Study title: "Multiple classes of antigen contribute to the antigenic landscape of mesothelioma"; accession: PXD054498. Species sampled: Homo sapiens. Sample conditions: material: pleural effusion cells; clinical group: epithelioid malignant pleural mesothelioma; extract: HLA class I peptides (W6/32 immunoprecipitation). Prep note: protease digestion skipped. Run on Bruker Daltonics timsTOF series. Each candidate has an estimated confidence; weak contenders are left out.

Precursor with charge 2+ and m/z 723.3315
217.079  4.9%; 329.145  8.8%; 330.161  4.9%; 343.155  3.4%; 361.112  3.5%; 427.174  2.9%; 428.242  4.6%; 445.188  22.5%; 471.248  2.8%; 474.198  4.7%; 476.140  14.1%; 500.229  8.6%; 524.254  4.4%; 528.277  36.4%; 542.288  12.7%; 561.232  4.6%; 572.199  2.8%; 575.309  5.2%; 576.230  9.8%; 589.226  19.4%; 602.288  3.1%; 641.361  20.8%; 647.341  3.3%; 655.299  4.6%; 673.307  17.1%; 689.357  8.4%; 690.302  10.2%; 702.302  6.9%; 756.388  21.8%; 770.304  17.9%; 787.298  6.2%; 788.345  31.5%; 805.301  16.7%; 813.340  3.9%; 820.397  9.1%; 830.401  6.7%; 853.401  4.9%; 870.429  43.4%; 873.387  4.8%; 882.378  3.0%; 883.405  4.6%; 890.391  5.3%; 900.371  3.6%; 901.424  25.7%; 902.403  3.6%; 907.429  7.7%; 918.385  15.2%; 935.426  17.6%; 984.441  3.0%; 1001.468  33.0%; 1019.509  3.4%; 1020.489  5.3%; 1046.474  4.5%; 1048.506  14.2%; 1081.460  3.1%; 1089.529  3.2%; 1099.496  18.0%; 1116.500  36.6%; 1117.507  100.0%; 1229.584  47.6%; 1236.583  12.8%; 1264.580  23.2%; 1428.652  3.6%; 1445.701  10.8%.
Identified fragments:
b10 1117.51
y10 1229.58
y7 870.43
y9 1116.50
y4 528.28
y8 1001.47
b11 1264.58
b4 445.19
y6 756.39
y5 641.36
b10-H2O 1099.50
b7 805.30
b8 918.39
internal-DMND 476.14
a11 1236.58
b5 576.23
y2 329.15
b7-H2O 787.30
a8 890.39
b3 330.16
y7-NH3 853.40
b2 217.08
internal-IDMN 474.20
internal-DIKA 428.24
b9 1046.47
b8-H2O 900.37
internal-DMN 361.11
internal-NDI 343.16
a10 1089.53
y8-NH3 984.44
b4-H2O 427.17
internal-NDIK 471.25
Top candidate: SEIDMNDIKAFY (99%)
Formula: C64H96N14O22S
Calculated monoisotopic mass: 1444.6544 Da
Precursor mass error: -4.1 ppm
Bonds covered: 10 of 11
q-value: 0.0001
From protein: Annexin A1 (ANXA1, P04083)
Position in protein: 304-315